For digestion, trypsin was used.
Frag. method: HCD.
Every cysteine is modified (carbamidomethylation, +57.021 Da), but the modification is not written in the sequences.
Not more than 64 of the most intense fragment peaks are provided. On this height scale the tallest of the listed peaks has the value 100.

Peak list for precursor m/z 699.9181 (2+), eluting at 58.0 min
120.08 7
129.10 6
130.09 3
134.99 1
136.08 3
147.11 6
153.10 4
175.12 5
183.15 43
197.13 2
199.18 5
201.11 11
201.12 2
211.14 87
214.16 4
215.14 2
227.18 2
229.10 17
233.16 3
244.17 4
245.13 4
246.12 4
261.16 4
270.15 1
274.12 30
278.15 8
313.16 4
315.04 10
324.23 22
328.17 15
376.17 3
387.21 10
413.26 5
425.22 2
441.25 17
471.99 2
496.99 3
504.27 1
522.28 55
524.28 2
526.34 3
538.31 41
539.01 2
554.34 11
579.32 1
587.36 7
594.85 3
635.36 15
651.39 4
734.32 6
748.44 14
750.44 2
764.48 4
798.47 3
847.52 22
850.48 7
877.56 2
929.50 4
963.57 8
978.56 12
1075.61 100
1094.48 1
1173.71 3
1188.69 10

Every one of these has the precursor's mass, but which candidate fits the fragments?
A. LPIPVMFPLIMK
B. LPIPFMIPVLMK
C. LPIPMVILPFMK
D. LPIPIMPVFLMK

Best fit: C
b and y ions that find a matching peak: 12 for A, 10 for B, 17 for C and 9 for D.

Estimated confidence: confident, 99%
Fragment assignments: 120.08 F immonium | 129.10 y_1-H2O | 130.09 y_1-NH3 | 147.11 y_1 | 183.15 a_2 | 199.18 int IL-CO | 201.11 int PM-CO | 211.14 b_2 | 227.18 int IL | 229.10 int PM | 245.13 int PF | 278.15 y_2 | 324.23 b_3 | 328.17 int PMV | 376.17 int PFM | 425.22 y_3 | 441.25 int IPMV | 504.27 y_4-H2O | 522.28 y_4 | 538.31 y_9^2+ | 554.34 int PMVIL | 594.85 y_10^2+ | 635.36 y_5 | 651.39 b_6 | 748.44 y_6 | 764.48 b_7 | 847.52 y_7 | 877.56 b_8 | 978.56 y_8 | 1075.61 y_9 | 1188.69 y_10